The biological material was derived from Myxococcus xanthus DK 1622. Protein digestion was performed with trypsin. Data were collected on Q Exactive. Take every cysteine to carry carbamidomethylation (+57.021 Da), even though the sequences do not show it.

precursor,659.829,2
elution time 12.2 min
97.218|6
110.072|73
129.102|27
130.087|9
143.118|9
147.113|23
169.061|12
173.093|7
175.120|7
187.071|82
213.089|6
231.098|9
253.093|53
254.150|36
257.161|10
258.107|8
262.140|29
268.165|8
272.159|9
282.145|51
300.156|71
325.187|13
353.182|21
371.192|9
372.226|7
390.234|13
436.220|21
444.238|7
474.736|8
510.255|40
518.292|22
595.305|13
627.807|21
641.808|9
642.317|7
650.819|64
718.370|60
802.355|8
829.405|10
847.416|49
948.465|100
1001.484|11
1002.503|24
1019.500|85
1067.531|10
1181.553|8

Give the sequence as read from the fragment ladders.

The precursor appears at m/z 659.829 with charge 2+; its neutral mass is 1317.643 Da.

Beginning at water plus a proton (19.018), read the y ions from the C-terminus:
y1 147.113: +128.095 = K
y2 262.140: +115.027 = D
y3 390.234: +128.094 = K
y4 518.292: +128.058 = Q
y6 718.370: +200.078 = a mass that would fit A + E
y7 847.416: +129.046 = E
y8 948.465: +101.049 = T
y9 1019.500: +71.035 = A
Last y ion to whole peptide (MH+): 299.15 = a mass that would fit L/I + W

b series, N-terminal end first, starting from the mass of a proton (1.007):
b 187.071: +186.064 = a mass that would fit W, or A + D, or E + G
b 300.156: +113.085 = L/I
b 371.192: +71.036 = A

Combined: (186.064 Da)LATE(200.078 Da)QKDK. These steps give only the mass of each gap. Read L as L or I.

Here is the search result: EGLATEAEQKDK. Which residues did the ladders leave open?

186.064 Da is EG, whose residues add up to 186.064.
200.078 Da is AE, whose residues add up to 200.080.
The whole peptide comes to 1317.641 Da, against 1317.643 measured.

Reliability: confident
Interpreted peaks: 129.102 [y1-H2O], 130.087 [y1-NH3], 147.113 [y1], 169.061 [b2-H2O], 173.093 [internal-AT], 187.071 [b2], 213.089 [internal-TE-H2O], 231.098 [internal-TE], 257.161 [internal-QK], 258.107 [internal-EQ], 262.140 [y2], 272.159 [a3], 282.145 [b3-H2O], 300.156 [b3], 353.182 [b4-H2O], 371.192 [b4], 372.226 [y3-H2O], 390.234 [y3], 474.736 [y8^2], 510.255 [y9^2], 518.292 [y4], 595.305 [y11^2], 650.819 [prec-H2O^2], 718.370 [y6], 829.405 [y7-H2O], 847.416 [y7], 948.465 [y8], 1001.484 [y9-H2O], 1019.500 [y9]